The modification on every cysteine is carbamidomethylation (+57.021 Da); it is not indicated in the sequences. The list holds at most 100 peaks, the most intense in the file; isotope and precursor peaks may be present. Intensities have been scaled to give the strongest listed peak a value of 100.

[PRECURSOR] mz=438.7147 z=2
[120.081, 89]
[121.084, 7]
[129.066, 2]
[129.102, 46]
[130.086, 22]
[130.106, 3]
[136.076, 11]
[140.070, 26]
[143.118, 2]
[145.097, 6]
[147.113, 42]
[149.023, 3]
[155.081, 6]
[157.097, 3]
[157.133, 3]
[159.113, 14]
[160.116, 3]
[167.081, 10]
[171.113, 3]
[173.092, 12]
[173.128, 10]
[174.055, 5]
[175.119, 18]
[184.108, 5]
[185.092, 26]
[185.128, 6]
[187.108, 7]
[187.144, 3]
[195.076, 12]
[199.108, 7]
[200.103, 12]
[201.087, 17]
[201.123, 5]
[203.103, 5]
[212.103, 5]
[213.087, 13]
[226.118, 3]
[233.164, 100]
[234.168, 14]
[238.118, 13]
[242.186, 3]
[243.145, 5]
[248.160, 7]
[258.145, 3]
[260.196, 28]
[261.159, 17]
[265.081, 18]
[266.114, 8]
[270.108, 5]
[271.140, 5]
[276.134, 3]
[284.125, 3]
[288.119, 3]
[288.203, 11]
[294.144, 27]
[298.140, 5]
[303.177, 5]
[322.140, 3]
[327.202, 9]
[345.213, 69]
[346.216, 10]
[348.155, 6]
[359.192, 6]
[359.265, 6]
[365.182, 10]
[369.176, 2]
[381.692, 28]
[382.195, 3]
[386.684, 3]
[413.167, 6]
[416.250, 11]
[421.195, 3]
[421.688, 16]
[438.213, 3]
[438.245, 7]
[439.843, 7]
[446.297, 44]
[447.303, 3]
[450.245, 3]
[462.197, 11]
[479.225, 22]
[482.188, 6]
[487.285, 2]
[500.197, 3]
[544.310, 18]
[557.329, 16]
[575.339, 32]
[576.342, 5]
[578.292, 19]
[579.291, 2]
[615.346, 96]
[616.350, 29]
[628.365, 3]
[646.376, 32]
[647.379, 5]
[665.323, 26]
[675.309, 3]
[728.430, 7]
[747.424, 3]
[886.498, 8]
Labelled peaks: y1 = 147.113, y2 = 365.182, y3 = 479.225, y4 = 578.292, y5 = 665.323, y6++ = 381.692, b2 = 212.103, y1-H2O = 129.102, y1-NH3 = 130.086, y2-NH3 = 348.155, y3-NH3 = 462.197, b2-NH3 = 195.076, a2 = 184.108, a3 = 271.140, y1-H2O iso1 = 130.106, y6++ iso1 = 382.195, y4 iso1 = 579.291
Match: NPSVNW[Dioxidation]K [good, 90%]
Formula: C38H57N11O13 | Matched intensity: 20% | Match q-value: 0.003

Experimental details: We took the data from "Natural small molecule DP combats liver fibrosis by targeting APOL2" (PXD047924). The biological material was derived from Homo sapiens. Recorded for this sample: strain: LX-2; material: hepatic stellate cells (live-cell labeling); comparison: 10 µM DP-PT probe versus no-probe control. Digestion protease: trypsin. Instrument and fragmentation method: Q Exactive, HCD.